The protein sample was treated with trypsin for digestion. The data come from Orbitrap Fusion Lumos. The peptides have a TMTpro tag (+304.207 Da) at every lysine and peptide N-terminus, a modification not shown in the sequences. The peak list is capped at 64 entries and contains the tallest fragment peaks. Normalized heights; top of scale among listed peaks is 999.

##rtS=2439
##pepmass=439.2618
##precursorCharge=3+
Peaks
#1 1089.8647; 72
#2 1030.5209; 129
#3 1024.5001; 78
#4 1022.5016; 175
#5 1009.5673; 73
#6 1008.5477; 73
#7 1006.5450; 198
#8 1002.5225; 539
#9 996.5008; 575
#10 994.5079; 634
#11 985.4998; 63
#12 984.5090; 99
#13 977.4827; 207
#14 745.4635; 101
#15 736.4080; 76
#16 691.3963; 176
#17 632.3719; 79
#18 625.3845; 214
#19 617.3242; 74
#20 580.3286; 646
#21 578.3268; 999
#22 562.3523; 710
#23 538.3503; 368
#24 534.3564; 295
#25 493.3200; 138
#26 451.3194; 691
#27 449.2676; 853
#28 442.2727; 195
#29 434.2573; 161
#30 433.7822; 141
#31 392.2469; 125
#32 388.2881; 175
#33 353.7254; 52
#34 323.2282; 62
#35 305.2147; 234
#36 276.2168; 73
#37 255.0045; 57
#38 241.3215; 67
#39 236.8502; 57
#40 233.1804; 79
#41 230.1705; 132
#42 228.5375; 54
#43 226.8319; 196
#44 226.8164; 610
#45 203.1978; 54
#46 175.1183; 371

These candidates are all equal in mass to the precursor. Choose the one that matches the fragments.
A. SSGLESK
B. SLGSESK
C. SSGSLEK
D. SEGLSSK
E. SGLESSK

E
b and y ions matched in the spectrum: 3 for A, 4 for B, 3 for C, 5 for D and 8 for E.

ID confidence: 99%
Fragment ions:
305.2147  tag ion
392.2469  b(1)
434.2573  y(5)^2
449.2676  b(2)
451.3194  y(1)
534.3564  a(3)
538.3503  y(2)
562.3523  b(3)
625.3845  y(3)
691.3963  b(4)